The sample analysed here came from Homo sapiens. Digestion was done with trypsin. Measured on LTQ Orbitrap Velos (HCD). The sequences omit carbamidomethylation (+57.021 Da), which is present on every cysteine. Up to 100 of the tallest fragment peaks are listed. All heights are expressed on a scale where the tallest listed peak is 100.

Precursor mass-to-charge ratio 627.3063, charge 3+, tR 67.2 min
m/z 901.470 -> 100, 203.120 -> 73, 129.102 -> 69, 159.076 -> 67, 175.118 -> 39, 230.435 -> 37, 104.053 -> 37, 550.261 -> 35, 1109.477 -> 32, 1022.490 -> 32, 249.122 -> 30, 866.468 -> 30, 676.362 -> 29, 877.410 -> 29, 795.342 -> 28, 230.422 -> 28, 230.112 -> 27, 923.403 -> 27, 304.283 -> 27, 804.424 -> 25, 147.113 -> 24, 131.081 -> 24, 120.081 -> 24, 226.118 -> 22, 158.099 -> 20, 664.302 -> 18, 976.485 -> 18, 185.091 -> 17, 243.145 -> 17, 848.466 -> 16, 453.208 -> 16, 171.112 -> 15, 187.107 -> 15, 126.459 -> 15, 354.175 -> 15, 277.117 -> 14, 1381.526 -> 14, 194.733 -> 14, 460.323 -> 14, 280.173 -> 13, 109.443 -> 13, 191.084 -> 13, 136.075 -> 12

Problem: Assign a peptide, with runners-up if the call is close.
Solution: TGASVLNKWQMNPYDR
Reliability: 0.99

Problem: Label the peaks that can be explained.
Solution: b2 = 159.076; y1 = 175.118; imm M = 104.053; y4 = 550.261; y8 = 1109.477; y6 = 795.342; b3 = 230.112; y7 = 923.403; a2 = 131.081; y5 = 664.302; y3 = 453.208; imm Y = 136.075

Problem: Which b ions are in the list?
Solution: b2 and b3.

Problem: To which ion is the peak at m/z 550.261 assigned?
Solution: The peak at m/z 550.261 comes from y4, that is, the last 4 residues (PYDR), charge 1+.

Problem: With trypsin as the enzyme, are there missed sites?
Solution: The chain stayed uncut after K8, which makes 1.